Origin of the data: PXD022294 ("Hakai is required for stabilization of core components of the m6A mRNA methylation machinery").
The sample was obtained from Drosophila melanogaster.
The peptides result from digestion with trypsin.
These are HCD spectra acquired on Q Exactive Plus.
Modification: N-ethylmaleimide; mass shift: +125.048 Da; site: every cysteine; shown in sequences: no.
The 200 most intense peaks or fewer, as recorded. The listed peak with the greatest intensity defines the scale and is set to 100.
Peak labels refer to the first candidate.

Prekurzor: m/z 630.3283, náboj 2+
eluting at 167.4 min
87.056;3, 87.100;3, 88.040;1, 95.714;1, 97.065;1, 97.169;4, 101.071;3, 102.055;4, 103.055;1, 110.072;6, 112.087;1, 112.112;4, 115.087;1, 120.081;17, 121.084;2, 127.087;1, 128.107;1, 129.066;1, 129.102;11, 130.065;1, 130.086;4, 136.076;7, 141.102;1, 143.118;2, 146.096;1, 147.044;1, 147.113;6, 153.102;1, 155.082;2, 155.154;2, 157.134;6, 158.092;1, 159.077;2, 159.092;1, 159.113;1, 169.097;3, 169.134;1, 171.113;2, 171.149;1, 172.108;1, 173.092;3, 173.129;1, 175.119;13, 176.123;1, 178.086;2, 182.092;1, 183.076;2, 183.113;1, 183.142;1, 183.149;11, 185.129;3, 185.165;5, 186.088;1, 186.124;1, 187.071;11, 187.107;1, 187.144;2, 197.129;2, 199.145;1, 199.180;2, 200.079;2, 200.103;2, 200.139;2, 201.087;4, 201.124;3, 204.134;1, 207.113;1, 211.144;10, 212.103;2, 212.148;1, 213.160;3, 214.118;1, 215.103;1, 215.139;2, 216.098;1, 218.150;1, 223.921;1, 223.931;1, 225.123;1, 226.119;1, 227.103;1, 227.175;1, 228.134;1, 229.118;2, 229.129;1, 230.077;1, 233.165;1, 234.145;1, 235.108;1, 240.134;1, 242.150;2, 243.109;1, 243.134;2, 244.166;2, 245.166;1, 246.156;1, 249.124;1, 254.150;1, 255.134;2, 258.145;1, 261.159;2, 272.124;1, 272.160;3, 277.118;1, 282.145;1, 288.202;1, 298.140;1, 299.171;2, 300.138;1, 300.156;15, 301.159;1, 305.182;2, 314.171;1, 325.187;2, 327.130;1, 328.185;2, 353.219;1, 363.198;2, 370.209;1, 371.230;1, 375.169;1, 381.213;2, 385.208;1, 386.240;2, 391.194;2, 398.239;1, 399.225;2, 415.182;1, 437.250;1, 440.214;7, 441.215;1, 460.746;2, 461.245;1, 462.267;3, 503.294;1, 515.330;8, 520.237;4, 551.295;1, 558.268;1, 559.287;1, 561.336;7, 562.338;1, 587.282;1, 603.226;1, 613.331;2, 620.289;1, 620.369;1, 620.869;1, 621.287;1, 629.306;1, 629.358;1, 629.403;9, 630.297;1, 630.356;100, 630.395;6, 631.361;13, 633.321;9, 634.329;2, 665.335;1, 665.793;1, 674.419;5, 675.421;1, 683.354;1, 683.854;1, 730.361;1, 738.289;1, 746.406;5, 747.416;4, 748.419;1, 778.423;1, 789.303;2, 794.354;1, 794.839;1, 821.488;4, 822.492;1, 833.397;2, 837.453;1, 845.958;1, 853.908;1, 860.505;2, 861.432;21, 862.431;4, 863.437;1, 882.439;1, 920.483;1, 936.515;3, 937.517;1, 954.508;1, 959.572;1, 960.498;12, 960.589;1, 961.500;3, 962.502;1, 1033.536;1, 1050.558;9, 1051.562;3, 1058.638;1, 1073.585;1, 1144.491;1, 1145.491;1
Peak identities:
88.04  a(1)
102.06  E immonium
112.09  R-NH3 immonium
158.09  y(1)-NH3
159.08  a(2)
175.12  y(1)
176.12  y(1) isotope
187.07  b(2)
272.16  a(3)
282.15  b(3)-H2O
300.16  b(3)
301.16  b(3) isotope
328.19  internal LVD
371.23  a(4)
381.21  b(4)-H2O
391.19  y(3)
399.23  b(4)
520.24  y(4)
633.32  y(5)
634.33  y(5) isotope
746.41  y(6)
747.42  y(6) isotope
748.42  y(6) 2nd isotope
861.43  y(7)
862.43  y(7) isotope
863.44  y(7) 2nd isotope
960.50  y(8)
961.50  y(8) isotope
962.50  y(8) 2nd isotope
1073.59  y(9)
ID: DALVDIIESQ[+0.9840]R (0.98)
Elemental formula: C53H90N14O21 | Theoretical neutral mass: 1258.6405 Da | Mass error: +1.2 ppm | Explained intensity: 22% | Backbone bonds with an ion: 8 of 10 | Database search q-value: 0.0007 | Stretches of unproven order: D1-A2, S9-Q10